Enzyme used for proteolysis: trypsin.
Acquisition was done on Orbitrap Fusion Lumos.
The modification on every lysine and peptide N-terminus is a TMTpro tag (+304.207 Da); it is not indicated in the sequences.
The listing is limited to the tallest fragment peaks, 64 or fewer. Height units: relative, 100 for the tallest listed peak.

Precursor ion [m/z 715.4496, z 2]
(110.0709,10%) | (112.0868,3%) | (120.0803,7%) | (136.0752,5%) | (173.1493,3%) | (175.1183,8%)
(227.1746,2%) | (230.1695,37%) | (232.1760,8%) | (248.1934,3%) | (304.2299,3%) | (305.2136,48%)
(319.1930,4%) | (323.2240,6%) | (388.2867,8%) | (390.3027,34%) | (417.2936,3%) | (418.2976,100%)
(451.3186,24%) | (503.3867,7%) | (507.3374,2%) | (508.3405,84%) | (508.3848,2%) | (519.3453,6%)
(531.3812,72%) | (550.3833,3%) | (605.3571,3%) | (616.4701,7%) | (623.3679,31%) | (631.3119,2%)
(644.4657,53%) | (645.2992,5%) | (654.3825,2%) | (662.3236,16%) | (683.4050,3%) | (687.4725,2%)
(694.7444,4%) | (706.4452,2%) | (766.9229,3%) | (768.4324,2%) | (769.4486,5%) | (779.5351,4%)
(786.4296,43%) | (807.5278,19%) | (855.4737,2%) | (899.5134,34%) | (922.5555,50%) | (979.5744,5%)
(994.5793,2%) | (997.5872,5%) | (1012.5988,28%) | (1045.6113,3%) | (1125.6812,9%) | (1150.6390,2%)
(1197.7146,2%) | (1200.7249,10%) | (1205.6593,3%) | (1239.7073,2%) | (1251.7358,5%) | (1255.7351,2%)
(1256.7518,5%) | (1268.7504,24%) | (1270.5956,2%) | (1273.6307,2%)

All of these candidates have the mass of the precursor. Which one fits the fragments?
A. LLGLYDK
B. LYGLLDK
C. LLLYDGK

LLLYDGK, listed as C. Matched b and y ions by option: 6 for A, 4 for B and 12 for C.

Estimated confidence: very strong, 99%
What each peak is: 136.0752: immonium Y, 227.1746: LL internal, 305.2136: whole tag, 390.3027: a1, 418.2976: b1, 451.3186: y1, 503.3867: a2, 508.3405: y2, 531.3812: b2, 605.3571: y3-H2O, 616.4701: a3, 623.3679: y3, 644.4657: b3, 706.4452: precursor-H2O++, 779.5351: a4, 786.4296: y4, 807.5278: b4, 899.5134: y5, 922.5555: b5, 979.5744: b6, 994.5793: y6-H2O, 1012.5988: y6